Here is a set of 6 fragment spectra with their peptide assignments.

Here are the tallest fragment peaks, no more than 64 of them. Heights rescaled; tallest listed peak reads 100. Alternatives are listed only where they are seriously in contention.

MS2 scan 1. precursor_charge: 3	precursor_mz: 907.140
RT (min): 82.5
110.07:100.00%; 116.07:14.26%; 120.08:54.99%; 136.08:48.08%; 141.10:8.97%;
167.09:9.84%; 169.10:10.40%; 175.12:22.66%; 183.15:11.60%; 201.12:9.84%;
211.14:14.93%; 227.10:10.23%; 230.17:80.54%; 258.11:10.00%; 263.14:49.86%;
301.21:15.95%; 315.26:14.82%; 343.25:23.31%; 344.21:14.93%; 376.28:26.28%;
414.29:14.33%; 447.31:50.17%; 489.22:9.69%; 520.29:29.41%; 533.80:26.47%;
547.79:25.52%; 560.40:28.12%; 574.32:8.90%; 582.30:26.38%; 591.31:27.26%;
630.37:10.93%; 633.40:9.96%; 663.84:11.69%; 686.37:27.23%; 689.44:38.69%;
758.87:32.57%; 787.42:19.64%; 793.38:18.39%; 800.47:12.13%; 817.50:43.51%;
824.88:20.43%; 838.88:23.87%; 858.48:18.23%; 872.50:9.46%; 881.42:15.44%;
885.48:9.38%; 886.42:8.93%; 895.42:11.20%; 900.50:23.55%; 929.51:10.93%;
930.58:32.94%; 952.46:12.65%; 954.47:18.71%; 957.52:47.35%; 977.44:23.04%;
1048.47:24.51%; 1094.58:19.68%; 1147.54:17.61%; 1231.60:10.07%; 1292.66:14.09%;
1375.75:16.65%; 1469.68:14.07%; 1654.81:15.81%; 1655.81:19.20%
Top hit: (tmt)-NINDTLGHSYGDC(cam)LLQEIAK(tmt)
Posterior probability: 0.99
Modifications: a TMT 6/10/11-plex tag on the N-terminus, carbamidomethylation on C13 and a TMT 6/10/11-plex tag on K20 | Bonds covered: 16 of 19 | Organism: Synechococcus elongatus | Residues the ladder does not order: I2-D4, G11-D12
Annotation:
ion	m/z
y1 +K(tmt)	376.28
y2 +A	447.31
y3 +I	560.40
y4 +E	689.44
y5 +Q	817.50
y6 +L	930.58
y10	1375.75
b1 +(tmt)-N	344.21
b4 +IND	686.37
b5 +T	787.42
b6 +L	900.50
b7 +G	957.52
b8 +H	1094.58
b8^2	547.79
b9^2 +S	591.31
b12^2 +YGD	758.87
b13^2 +C(cam)	838.88
b14^2 +L	895.42
y5-17	800.47
b9-18^2	582.30
b10-18^2	663.84
b14-18^2	886.42
a6	872.50
a7	929.51
QE internal	258.11
immonium H	110.07
immonium Y	136.08
tag ion	230.17

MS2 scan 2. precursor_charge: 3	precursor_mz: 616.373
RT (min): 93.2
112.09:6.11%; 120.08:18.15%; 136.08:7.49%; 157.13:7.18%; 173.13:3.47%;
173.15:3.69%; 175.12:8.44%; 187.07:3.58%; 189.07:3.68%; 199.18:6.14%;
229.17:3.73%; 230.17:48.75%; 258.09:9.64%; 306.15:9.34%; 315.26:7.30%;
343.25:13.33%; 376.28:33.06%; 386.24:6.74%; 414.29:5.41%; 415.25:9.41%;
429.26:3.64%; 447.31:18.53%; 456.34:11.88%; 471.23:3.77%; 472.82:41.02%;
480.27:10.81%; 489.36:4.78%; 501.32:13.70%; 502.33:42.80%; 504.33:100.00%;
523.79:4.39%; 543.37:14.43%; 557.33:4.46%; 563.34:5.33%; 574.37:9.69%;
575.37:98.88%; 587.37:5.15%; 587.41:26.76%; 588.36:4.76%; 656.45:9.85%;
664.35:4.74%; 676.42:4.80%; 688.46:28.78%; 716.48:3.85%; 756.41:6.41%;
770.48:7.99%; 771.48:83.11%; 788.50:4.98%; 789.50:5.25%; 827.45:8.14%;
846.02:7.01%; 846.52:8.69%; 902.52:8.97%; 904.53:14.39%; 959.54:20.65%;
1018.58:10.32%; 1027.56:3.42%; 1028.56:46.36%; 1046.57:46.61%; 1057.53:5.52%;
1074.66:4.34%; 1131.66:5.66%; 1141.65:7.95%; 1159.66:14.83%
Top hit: (tmt)-LISLDMGSLIAGAK(tmt)
Posterior probability: 0.99
Modifications: a TMT 6/10/11-plex tag on the N-terminus and a TMT 6/10/11-plex tag on K14 | Bonds covered: 13 of 13 | Organism: Synechococcus elongatus | Residues the ladder does not order: none
Annotation:
ion	m/z
y1 +K(tmt)	376.28
y2 +A	447.31
y3 +G	504.33
y4 +A	575.37
y5 +I	688.46
b1 +(tmt)-L	343.25
b2 +I	456.34
b3 +S	543.37
b4 +L	656.45
b5 +D	771.48
b6 +M	902.52
b7 +G	959.54
b8 +S	1046.57
b9 +L	1159.66
b8-18	1028.56
b9-18	1141.65
a1	315.26
a8	1018.58
a9	1131.66
MG internal	189.07
tag ion	230.17

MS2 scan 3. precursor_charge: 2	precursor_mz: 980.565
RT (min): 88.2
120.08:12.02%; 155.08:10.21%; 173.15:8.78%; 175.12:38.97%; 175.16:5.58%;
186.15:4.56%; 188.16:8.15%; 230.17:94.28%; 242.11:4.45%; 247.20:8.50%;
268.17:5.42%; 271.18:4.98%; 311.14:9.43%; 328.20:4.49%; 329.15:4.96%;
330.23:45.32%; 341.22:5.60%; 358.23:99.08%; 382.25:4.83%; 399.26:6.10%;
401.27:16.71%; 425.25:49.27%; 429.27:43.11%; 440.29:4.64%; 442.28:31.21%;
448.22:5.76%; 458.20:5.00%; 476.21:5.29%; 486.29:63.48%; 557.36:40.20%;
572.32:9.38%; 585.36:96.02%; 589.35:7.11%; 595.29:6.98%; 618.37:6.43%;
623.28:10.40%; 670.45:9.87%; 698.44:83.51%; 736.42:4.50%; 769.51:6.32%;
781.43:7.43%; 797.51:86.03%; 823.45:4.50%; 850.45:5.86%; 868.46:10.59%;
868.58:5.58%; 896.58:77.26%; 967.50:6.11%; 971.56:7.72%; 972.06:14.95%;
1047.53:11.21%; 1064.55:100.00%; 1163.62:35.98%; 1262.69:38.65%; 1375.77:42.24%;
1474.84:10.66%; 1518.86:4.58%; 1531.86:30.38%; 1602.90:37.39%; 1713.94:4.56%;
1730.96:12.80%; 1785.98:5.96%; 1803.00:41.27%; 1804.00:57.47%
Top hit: (tmt)-QAGVIVVPGSSFFPGLR
Posterior probability: 0.99
Modifications: a TMT 6/10/11-plex tag on the N-terminus | Bonds covered: 13 of 16 | Organism: Synechococcus elongatus | Residues the ladder does not order: G9-S10, P14-L16
Annotation:
ion	m/z
y1 +R	175.12
y4 +PGL	442.28
y5 +F	589.35
y6 +F	736.42
y7 +S	823.45
y9 +GS	967.50
y10 +P	1064.55
y11 +V	1163.62
y12 +V	1262.69
y13 +I	1375.77
y14 +V	1474.84
y15 +G	1531.86
y16 +A	1602.90
b1 +(tmt)-Q	358.23
b2 +A	429.27
b3 +G	486.29
b4 +V	585.36
b5 +I	698.44
b6 +V	797.51
b7 +V	896.58
b13	1518.86
y2-17	271.18
y3-17	328.20
y4-17	425.25
y5-17	572.32
y10-17	1047.53
a1	330.23
a2	401.27
a4	557.36
a5	670.45
a6	769.51
a7	868.58
precursor-18^2	971.56
precursor-17^2	972.06
PG internal	155.08
PGS internal	242.11
PGL internal	268.17
PGSS internal	329.15
AGVI internal	341.22
PGSSF internal	476.21
PGSSFF internal	623.28
immonium F	120.08
tag ion	230.17

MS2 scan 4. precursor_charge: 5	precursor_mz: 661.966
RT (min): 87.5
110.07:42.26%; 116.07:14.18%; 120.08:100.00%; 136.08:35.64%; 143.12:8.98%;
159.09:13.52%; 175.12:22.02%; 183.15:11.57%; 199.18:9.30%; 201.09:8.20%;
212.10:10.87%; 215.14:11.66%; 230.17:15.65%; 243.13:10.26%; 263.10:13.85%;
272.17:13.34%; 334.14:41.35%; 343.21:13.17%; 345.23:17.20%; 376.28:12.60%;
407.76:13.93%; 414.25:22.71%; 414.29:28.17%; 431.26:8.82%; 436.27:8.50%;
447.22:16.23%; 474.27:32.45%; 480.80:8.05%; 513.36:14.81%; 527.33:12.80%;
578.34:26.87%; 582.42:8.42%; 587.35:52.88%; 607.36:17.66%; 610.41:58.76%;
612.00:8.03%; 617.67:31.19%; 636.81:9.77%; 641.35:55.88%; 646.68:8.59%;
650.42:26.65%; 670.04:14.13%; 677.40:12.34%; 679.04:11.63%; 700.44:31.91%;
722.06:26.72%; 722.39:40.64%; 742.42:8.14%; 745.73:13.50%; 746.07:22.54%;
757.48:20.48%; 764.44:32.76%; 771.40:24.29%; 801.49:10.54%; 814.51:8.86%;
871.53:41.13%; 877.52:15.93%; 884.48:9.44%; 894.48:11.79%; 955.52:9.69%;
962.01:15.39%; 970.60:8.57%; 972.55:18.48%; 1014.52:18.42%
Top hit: (tmt)-VLAHPNVTVHWHTEAIEAVGNTLLEAVR
Posterior probability: 0.99
Modifications: a TMT 6/10/11-plex tag on the N-terminus | Bonds covered: 17 of 27 | Residues the ladder does not order: V1-A3, P5-N6, T8-W11, H12-E14, G20-N21, A26-V27
Annotation:
ion	m/z
y1 +R	175.12
y3 +AV	345.23
y4 +E	474.27
y5 +L	587.35
y6 +L	700.44
y7 +T	801.49
y9 +GN	972.55
b3 +(tmt)-VLA	513.36
b4 +H	650.42
b6^2 +PN	431.26
b7^2 +V	480.80
b11^2	742.42
b14^3 +HTE	617.67
b15^3 +A	641.35
b16^3 +I	679.04
b17^3 +E	722.06
b18^3 +A	745.73
immonium H	110.07
immonium W	159.09
tag ion	230.17
b17^3 13C	722.39
b18^3 13C	746.07

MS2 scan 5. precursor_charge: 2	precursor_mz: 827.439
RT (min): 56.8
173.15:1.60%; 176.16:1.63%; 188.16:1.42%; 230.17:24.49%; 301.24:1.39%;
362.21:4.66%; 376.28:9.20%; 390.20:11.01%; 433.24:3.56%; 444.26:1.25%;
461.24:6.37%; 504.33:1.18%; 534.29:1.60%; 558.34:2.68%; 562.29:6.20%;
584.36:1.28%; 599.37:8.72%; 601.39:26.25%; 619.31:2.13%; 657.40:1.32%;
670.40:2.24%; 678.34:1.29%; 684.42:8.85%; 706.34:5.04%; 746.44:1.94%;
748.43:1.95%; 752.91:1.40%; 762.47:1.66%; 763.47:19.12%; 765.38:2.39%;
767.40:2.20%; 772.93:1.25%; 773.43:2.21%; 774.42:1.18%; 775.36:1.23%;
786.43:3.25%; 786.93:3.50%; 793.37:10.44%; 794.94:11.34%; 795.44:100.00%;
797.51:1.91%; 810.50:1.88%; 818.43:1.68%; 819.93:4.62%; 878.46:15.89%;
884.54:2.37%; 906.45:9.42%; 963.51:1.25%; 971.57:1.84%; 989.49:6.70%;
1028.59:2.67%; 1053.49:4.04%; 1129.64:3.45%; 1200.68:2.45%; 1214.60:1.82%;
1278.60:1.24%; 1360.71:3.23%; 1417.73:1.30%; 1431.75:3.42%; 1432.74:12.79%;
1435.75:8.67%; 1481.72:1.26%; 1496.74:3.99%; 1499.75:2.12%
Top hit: (tmt)-C(cam)ATGSSIM(ox)PQK(tmt)
Posterior probability: 0.99
Modifications: a TMT 6/10/11-plex tag on the N-terminus, carbamidomethylation on C1, oxidation on M8 and a TMT 6/10/11-plex tag on K11 | Bonds covered: 10 of 10 | Organism: Synechococcus elongatus | Residues the ladder does not order: none
Annotation:
ion	m/z
y1 +K(tmt)	376.28
y2 +Q	504.33
y3 +P	601.39
y4 +M(ox)	748.43
b1 +(tmt)-C(cam)	390.20
b2 +A	461.24
b3 +T	562.29
b4 +G	619.31
b5 +S	706.34
b6 +S	793.37
b7 +I	906.45
b8 +M(ox)	1053.49
b10 +PQ	1278.60
y3-17	584.36
y4-64	684.42
y5-64	797.51
y6-64	884.54
y7-64	971.57
y8-64	1028.59
y9-64	1129.64
y10-64	1200.68
b6-18	775.36
b8-64	989.49
b10-64	1214.60
a1	362.21
a2	433.24
a3	534.29
a5	678.34
a6	765.38
a7	878.46
precursor-64^2	795.44
precursor-18^2	818.43
tag ion	230.17

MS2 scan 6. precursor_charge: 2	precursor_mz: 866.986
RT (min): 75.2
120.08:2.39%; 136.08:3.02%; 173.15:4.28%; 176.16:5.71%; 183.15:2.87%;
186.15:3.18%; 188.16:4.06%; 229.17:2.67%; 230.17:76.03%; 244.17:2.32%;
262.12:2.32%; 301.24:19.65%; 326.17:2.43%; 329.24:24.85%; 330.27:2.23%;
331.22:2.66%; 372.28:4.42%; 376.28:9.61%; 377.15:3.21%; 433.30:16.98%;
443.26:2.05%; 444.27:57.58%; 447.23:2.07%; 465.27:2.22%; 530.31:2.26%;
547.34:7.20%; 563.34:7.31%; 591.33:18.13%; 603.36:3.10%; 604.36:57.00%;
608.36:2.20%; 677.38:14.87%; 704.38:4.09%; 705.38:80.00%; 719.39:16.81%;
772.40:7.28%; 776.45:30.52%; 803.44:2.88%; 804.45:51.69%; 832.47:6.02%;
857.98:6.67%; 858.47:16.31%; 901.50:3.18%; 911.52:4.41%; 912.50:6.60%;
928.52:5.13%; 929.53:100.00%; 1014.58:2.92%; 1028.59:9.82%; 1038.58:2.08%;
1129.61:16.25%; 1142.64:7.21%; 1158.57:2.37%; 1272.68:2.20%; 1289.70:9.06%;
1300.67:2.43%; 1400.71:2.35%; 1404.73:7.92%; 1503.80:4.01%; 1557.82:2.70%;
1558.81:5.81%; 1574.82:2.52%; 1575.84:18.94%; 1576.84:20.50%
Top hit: (tmt)-VDFNVPLDGNGK(tmt)
Posterior probability: 0.99
Modifications: a TMT 6/10/11-plex tag on the N-terminus and a TMT 6/10/11-plex tag on K12 | Bonds covered: 11 of 11 | Residues the ladder does not order: none
Annotation:
ion	m/z
y1 +K(tmt)	376.28
y2 +G	433.30
y3 +N	547.34
y4 +G	604.36
y5 +D	719.39
y6 +L	832.47
y7 +P	929.53
y7^2	465.27
y8 +V	1028.59
y9 +N	1142.64
y10 +F	1289.70
y11 +D	1404.73
b1 +(tmt)-V	329.24
b2 +D	444.27
b3 +F	591.33
b4 +N	705.38
b5 +V	804.45
b6 +P	901.50
b7 +L	1014.58
b8 +D	1129.61
b10 +GN	1300.67
y3-17	530.31
y7-18	911.52
y7-17	912.50
y10-17	1272.68
a1	301.24
a3	563.34
a4	677.38
a5	776.45
precursor-18^2	857.98
precursor-17^2	858.47
FN internal	262.12
PLD internal	326.17
DFN internal	377.15
immonium F	120.08
tag ion	230.17

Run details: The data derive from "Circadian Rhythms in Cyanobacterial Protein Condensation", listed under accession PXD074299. Sample origin: Synechococcus elongatus PCC 7942 = FACHB-805. Proteolysis: trypsin. These are HCD spectra acquired on Orbitrap Fusion Lumos.